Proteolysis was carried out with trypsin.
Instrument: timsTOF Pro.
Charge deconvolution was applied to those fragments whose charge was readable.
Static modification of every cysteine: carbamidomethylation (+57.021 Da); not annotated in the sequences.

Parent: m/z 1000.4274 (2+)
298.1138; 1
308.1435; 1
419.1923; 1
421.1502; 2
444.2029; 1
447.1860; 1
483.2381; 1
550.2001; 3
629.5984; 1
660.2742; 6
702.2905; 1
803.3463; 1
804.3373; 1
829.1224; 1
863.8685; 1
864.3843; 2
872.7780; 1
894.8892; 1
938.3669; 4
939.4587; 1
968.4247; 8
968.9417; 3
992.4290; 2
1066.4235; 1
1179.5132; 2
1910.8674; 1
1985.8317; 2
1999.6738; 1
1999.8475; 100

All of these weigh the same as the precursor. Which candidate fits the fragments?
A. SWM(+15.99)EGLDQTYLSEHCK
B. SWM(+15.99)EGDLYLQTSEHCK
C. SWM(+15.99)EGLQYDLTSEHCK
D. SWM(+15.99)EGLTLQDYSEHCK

Selected: D, SWM(+15.99)EGLTLQDYSEHCK.

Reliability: confident
Peak identities: y3 (444.2029), y5 (660.2742), y7 (938.3669), y8 (1066.4235), y9 (1179.5132), y14 2+ (863.8685), b3 (421.1502), b4 (550.2001), b6-H2O (702.2905), b7-H2O (803.3463), prec-CH4SO 2+ (968.4247), prec (1999.8475)